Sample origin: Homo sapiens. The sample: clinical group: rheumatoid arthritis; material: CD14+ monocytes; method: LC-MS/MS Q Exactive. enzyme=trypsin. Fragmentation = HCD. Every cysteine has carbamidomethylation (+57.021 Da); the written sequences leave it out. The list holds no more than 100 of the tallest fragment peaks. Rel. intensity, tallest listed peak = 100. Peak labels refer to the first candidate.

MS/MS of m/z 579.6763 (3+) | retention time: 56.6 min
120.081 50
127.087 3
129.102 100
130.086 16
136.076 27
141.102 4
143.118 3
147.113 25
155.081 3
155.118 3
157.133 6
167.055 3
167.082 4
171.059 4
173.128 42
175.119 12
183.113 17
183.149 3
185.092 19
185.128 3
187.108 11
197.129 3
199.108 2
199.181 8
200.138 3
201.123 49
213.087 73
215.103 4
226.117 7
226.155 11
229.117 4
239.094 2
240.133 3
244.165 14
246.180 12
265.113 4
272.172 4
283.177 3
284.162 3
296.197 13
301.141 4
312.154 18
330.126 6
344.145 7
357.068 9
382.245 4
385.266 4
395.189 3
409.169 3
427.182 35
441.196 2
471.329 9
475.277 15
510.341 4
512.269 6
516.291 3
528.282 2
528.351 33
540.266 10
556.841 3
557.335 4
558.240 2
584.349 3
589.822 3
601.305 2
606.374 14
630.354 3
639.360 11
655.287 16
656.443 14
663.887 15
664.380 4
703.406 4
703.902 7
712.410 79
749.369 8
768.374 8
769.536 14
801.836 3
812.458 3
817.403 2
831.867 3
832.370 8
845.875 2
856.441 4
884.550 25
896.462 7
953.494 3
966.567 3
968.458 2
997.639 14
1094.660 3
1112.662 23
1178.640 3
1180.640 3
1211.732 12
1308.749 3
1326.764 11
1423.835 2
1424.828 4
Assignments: 147.113 -> y1 | 246.180 -> y2 | 471.329 -> y4 | 528.351 -> y5 | 656.443 -> y6 | 769.536 -> y7 | 385.266 -> y7++ | 884.550 -> y8 | 997.639 -> y9 | 1112.662 -> y10 | 556.841 -> y10++ | 1211.732 -> y11 | 606.374 -> y11++ | 1326.764 -> y12 | 663.887 -> y12++ | 1423.835 -> y13 | 712.410 -> y13++ | 475.277 -> y13+++ | 812.458 -> y15++ | 201.123 -> b2 | 129.102 -> y1-H2O | 130.086 -> y1-NH3 | 1094.660 -> y10-H2O | 1308.749 -> y12-H2O | 703.406 -> y13-H2O++ | 703.902 -> y13-NH3++ | 183.113 -> b2-H2O | 296.197 -> b3-H2O | 173.128 -> a2 | 127.087 -> GP-CO internal | 155.081 -> GP internal | 185.092 -> PD-CO internal | 187.108 -> DV-CO internal | 213.087 -> PD internal | 215.103 -> DV internal | 226.155 -> PK internal | 229.117 -> DL internal | 283.177 -> KGP internal | 312.154 -> PDV internal | 330.126 -> DVD internal | 344.145 -> DLD internal | 382.245 -> GPKV internal | 427.182 -> PDVD internal | 540.266 -> PDVDL internal | 655.287 -> PDVDLD internal | 1424.828 -> y13 isotope
Sequences that fit:
- ISIPDVDLDLKGPKVK [0.99]
Mods: none
Molecular formula: C79H137N19O24
Calculated mass: 1736.0084 Da
Explained intensity: 73%
Taxon: Homo sapiens